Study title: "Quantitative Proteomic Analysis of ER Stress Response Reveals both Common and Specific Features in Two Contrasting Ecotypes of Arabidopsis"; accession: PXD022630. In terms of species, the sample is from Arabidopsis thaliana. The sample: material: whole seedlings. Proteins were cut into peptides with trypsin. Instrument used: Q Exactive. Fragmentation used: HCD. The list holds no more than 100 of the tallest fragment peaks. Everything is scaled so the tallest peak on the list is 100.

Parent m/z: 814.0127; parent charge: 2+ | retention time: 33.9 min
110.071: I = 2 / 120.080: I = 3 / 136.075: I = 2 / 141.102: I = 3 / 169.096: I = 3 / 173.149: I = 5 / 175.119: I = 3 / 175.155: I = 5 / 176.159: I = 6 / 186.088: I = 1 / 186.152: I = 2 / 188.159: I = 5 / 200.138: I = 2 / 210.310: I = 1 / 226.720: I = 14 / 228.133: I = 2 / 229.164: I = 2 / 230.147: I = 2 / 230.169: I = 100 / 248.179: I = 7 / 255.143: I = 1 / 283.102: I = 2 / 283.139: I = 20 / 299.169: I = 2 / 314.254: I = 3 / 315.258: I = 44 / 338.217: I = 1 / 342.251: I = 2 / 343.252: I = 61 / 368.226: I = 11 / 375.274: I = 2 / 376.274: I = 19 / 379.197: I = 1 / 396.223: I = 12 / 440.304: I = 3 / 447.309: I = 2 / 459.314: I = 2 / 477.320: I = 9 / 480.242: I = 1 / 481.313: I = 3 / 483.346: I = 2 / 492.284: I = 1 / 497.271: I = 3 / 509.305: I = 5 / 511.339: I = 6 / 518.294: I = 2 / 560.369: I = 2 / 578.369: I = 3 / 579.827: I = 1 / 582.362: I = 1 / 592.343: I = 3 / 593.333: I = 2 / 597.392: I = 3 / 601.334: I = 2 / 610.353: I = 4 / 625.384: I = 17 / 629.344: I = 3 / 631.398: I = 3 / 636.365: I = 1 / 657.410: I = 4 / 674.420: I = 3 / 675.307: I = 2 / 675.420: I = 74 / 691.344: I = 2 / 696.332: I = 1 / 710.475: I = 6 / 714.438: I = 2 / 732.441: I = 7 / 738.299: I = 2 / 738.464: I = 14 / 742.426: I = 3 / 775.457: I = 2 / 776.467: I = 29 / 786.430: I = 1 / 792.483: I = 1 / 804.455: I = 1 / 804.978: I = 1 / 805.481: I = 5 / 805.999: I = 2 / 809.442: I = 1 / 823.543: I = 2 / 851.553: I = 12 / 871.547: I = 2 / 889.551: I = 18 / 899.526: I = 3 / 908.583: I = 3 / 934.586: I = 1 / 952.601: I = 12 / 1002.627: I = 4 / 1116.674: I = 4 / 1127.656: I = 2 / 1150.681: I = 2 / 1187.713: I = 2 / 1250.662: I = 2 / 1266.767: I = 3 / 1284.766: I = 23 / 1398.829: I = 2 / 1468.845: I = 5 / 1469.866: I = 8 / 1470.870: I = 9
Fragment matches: y1 +K(+229.16) = 376.274; y2 +T = 477.320; y3 +T = 578.369; y4 +P = 675.420; y5 +T = 776.467; y6 +L = 889.551; y7 +I = 1002.627; y8 +N = 1116.674; y9 +A = 1187.713; y10 +P = 1284.766; b1 +(+229.16)-L = 343.252; b2 +P = 440.304; b3 +A = 511.339; b4 +N = 625.384; b5 +I = 738.464; b6 +L = 851.553; b7 +T = 952.601; y2-H2O = 459.314; y4-H2O = 657.410; y6-H2O = 871.547; y10-H2O = 1266.767; b7-H2O = 934.586; a1 = 315.258; a3 = 483.346; a4 = 597.392; a5 = 710.475; int PA-CO = 141.102; int PA = 169.096; int AN = 186.088; int NI-CO = 200.138; int NI = 228.133; int PAN = 283.139; int ANI = 299.169; int PANI = 396.223; int PANIL = 509.305; int PANILT = 610.353; whole tag = 230.169
Candidates:
1) (+229.16)-LPANILTPTTK(+229.16) (very strong, 99%)
Calculated mass: 1626.0122 Da
Error: -0.8 ppm
Intensity explained: 74%
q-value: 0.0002
Measured neutral mass: 1626.011 Da
Residues the ladder does not order: none